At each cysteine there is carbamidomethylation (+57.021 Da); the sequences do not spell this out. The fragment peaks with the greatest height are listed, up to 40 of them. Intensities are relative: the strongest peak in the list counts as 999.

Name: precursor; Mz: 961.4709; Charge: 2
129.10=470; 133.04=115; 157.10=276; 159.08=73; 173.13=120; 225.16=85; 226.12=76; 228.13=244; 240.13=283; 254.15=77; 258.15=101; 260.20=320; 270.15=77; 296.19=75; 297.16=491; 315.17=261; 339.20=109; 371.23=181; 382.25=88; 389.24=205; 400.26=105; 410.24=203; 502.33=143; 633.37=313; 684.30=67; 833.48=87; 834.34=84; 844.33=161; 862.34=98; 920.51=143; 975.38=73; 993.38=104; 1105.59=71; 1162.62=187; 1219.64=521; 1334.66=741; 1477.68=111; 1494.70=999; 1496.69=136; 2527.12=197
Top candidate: GVASICN[Deamidated]GGGGASSIMIEKL
Match confidence: firm, 99%
Molecular formula: C79H136N22O29S2 | Calculated monoisotopic mass: 1920.9285 Da | Explained intensity: 79% | Cleavages seen: 14 of 19 | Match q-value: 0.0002 | Residues whose order the peaks leave open: G1-V2, G10-A12, S14-I15, K19-L20
Peak annotations:
129.10=470 [a2]; 133.04=115 [immonium C(cam)]; 157.10=276 [b2]; 159.08=73 [int AS]; 173.13=120 [?]; 225.16=85 [?]; 226.12=76 [?]; 228.13=244 [b3]; 240.13=283 [int EK-H2O]; 254.15=77 [?]; 258.15=101 [int EK]; 260.20=320 [y2]; 270.15=77 [?]; 296.19=75 [?]; 297.16=491 [b4-H2O]; 315.17=261 [b4]; 339.20=109 [?]; 371.23=181 [y3-H2O]; 382.25=88 [?]; 389.24=205 [y3]; 400.26=105 [?]; 410.24=203 [b5-H2O]; 502.33=143 [y4]; 633.37=313 [y5]; 684.30=67 [?]; 833.48=87 [y7]; 834.34=84 [?]; 844.33=161 [?]; 862.34=98 [?]; 920.51=143 [y8]; 975.38=73 [?]; 993.38=104 [?]; 1105.59=71 [y11]; 1162.62=187 [y12]; 1219.64=521 [y13]; 1334.66=741 [y14]; 1477.68=111 [y15-NH3]; 1494.70=999 [y15]; 1496.69=136 [?]; 2527.12=197 [?]

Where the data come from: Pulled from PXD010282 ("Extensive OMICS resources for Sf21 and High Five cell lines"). Organisms in this study: Spodoptera frugiperda and Trichoplusia ni. Sample conditions: strain: High Five; material: cells; extract: tryptic peptides, high pH reversed-phase prefractionated; method: MaxQuant Andromeda peak list, HCD FTMS. Enzyme used for proteolysis: trypsin. Fragments with a clear isotope pattern were recalculated as singly charged ions.